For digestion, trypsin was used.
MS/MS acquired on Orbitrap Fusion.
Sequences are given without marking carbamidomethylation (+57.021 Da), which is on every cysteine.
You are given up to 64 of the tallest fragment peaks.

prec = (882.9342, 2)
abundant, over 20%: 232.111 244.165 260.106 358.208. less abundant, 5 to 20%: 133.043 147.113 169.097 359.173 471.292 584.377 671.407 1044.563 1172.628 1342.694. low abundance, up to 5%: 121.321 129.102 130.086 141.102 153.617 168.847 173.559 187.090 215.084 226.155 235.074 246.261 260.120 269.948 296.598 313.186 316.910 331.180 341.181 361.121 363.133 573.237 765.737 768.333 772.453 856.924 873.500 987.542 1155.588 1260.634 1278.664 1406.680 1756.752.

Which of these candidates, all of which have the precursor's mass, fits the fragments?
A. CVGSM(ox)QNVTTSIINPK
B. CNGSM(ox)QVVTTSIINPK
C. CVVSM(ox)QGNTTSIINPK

Candidate C. Per candidate, the matched b and y ions number 9 for A, 8 for B and 14 for C.

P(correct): 0.99
Peak assignments:
- y1, 147.113
- y2, 244.165
- y3, 358.208
- y4, 471.292
- y5, 584.377
- y6, 671.407
- y7, 772.453
- y8, 873.500
- y9, 987.542
- y10, 1044.563
- y11, 1172.628
- y13, 1406.680
- b2, 260.106
- b3, 359.173
- y1-H2O, 129.102
- y1-NH3, 130.086
- y2-H2O, 226.155
- y3-NH3, 341.181
- y11-NH3, 1155.588
- y13-CH4SO, 1342.694
- a1, 133.043
- a2, 232.111
- a3, 331.180
- int(SM(ox)), 235.074
- int(SM(ox)Q), 363.133